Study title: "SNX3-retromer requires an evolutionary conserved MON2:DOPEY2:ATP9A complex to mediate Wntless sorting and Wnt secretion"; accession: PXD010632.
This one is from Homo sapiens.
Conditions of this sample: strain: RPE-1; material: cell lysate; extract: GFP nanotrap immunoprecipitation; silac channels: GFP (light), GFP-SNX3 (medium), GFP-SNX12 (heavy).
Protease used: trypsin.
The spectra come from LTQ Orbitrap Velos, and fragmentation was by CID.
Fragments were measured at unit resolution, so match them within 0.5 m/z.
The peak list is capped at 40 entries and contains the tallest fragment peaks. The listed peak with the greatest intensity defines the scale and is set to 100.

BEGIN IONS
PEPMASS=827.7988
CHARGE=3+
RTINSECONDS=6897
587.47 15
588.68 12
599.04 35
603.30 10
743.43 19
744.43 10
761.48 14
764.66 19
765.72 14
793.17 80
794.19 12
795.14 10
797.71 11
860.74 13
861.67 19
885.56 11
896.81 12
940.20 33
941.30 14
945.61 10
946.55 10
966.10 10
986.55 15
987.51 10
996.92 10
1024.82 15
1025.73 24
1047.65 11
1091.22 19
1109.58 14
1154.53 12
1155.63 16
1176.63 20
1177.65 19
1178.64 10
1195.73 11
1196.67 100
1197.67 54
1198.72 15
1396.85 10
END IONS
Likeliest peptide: TPSFGISAPQVSIPDVNVNLK[Label:13C(6)15N(2)]GPK[Label:13C(6)15N(2)]
Match confidence: fairly high, 90%
Elemental formula: C99[13C]12H181N25[15N]4O34 | Calculated mass: 2480.3610 Da | Protein match: Neuroblast differentiation-associated protein AHNAK (AHNAK, Q09666) | Organism: Homo sapiens | Measured neutral mass: 2480.375 Da | Residues the ladder does not order: T1-G5, S7-A8, P9-Q10, S12-I13, P14-V16, N17-K24
Peaks accounted for:
ion	m/z
y11(2+)	599.04
b6	603.30
b8-H2O	743.43
b8-H2O 13C	744.43
b8	761.48
y8	885.56
y17(2+) or b18-H2O(2+)	896.81
y18(2+)	940.20
b10	986.55
b10 13C	987.51
y19(2+)	996.92
y11	1196.67
y11 13C	1197.67
y13	1396.85